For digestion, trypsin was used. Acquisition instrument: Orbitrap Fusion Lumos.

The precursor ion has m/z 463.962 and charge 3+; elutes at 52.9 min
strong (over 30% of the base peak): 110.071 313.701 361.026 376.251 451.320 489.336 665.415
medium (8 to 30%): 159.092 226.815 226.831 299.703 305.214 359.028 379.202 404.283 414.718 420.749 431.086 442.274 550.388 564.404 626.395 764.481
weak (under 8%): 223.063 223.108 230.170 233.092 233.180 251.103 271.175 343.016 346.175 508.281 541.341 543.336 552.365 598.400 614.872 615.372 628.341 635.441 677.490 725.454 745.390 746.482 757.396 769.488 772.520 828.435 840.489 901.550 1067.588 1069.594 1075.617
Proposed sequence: [+304.2071]-ALHVDVK[+304.2071]
Estimated probability: 0.99
Elemental formula: C51[13C]14H110N12[15N]4O16; Theoretical neutral mass: 1388.8637 Da; Intensity explained: 62%; Backbone bonds with an ion: 6 of 6; Order not shown by the fragments: none
Peak annotations:
489.336 → b2
451.320 → y1
110.071 → imm(H)
376.251 → b1
313.701 → b3^2+
665.415 → y3
442.274 → y5-18^2+
420.749 → b5^2+
550.388 → y2
626.395 → b3
764.481 → y4
305.214 → tag ion
598.400 → a3
840.489 → b5
901.550 → y5